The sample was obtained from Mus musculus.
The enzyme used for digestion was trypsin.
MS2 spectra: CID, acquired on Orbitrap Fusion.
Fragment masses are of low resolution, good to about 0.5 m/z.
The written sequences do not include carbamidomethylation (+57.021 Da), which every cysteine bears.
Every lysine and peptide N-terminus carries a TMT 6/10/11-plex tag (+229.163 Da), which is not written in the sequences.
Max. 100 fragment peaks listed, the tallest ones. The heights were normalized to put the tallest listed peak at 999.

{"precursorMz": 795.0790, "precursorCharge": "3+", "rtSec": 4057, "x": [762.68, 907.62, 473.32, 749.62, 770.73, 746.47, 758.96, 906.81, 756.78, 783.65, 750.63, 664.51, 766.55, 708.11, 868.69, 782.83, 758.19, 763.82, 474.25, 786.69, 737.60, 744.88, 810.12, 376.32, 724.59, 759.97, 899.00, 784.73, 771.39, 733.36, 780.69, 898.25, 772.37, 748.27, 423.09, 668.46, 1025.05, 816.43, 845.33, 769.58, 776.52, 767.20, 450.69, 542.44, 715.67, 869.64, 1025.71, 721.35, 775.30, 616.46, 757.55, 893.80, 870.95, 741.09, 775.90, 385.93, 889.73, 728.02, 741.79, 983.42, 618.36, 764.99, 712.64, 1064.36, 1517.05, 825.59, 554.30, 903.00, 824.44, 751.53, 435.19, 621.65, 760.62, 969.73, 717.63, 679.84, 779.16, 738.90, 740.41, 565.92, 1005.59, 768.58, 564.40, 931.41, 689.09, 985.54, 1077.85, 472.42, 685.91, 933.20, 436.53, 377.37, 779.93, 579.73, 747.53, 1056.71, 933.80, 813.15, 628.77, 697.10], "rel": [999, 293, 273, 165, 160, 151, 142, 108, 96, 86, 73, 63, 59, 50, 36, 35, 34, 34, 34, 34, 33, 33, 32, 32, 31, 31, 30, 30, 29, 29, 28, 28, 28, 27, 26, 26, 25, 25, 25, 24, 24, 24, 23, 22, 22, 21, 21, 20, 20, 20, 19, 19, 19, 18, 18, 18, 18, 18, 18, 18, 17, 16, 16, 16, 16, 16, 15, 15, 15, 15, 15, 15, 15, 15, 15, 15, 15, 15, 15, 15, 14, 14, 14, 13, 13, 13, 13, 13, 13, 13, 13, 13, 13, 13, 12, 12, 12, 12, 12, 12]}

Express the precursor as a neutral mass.
2382.215 Da, i.e. (m/z − 1.00728) × 3.

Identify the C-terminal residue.
Lysine, symbol K.

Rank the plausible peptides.
1. EKEPGEQASTPMS(+79.97)PK (confident)

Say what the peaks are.
376.32 y1; 473.32 y2; 474.25 y2 isotope; 542.44 y3-H3PO4; 664.51 b8^2; 708.11 b9^2; 749.62 b10-H2O^2; 762.68 precursor-H3PO4^3; 771.39 y4; 906.81 b13-H3PO4^2

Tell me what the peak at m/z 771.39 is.
The ion y4 gives the peak at m/z 771.39; it corresponds to the last 4 residues (MSPK), charge 1+.

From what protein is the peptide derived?
Huntingtin (Htt, P42859), residues 1167 to 1181.

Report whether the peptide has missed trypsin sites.
missed=1; after K2.

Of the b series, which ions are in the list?
b8 and b9.